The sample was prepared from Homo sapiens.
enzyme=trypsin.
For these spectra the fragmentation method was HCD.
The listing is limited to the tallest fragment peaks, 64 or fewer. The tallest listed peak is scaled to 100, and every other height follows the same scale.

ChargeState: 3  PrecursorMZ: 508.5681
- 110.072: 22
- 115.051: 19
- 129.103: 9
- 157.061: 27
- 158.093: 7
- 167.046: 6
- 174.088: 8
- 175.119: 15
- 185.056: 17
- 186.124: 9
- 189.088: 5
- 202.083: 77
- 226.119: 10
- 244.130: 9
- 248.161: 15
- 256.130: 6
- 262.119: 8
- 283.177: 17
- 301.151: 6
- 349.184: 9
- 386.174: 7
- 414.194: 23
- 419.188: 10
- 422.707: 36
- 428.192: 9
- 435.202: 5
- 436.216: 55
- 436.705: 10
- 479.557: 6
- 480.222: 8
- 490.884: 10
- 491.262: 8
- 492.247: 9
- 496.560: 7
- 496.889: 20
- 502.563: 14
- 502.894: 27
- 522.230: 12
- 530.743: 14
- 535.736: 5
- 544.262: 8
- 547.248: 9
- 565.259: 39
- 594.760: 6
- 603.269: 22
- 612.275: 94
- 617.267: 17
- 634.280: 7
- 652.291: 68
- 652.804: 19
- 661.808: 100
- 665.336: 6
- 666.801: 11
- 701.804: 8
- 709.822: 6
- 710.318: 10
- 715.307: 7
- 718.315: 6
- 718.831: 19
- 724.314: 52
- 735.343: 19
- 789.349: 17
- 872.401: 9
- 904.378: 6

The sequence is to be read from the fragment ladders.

Taking the precursor at m/z 508.5681 with its charge of 3+, we get a neutral mass of 1522.682 Da.

The y ladder begins at 19.018 (water plus a proton) and is read from the C-terminus:
y1 175.119: +156.101 = R
y3 349.184: +174.065 = maybe S + S
y4 436.216: +87.032 = S
y5 565.259: +129.043 = E
y6 652.291: +87.032 = S
y7 789.349: +137.058 = H
y8 904.378: +115.029 = D
Step from the final y ion to the whole peptide (MH+): 619.31 = a gap of unknown composition

With a proton (1.007) as the starting point, the b ladder from the N-terminus reads:
b2 202.083: +201.076 = a gap (could be N + S, in either order)
b3 301.151: +99.068 = V
b 735.343: +434.192 = a gap of unknown composition
b 872.401: +137.058 = H

Between the cleavages of b 301.151 and y 904.378, by the precursor mass: 319.17 = a gap (could be R + Y, in either order)

These steps get as far as [201.076 Da]V[319.17 Da]DHSES[174.065 Da]R, leaving the gaps open.

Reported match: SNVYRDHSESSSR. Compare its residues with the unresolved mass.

201.076: SN, 201.075 by calculation
319.17: YR, 319.164 by calculation
174.065: SS, 174.064 by calculation
Calculated mass 1522.676 Da; observed 1522.682 Da.

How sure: 99%
Explained peaks: 110.07 imm H | 158.09 y1-NH3 | 174.09 a2 | 175.12 y1 | 185.06 b2-NH3 | 202.08 b2 | 301.15 b3 | 349.18 y3 | 386.17 y7-H2O++ | 419.19 y4-NH3 | 428.19 b7-NH3++ | 435.20 internal-YRD | 436.22 y4 | 436.71 b7++ | 479.56 y12+++ | 480.22 b8++ | 502.56 precursor-H2O+++ | 502.89 precursor-NH3+++ | 522.23 y9-NH3++ | 530.74 y9++ | 535.74 b9-H2O++ | 547.25 y5-H2O | 565.26 y5 | 603.27 y10-H2O++ | 612.28 y10++ | 634.28 y6-H2O | 652.29 y6 | 652.80 y11-H2O++ | 661.81 y11++ | 709.82 y12-H2O++ | 710.32 y12-NH3++ | 718.32 b6-NH3 | 718.83 y12++ | 735.34 b6 | 789.35 y7 | 872.40 b7 | 904.38 y8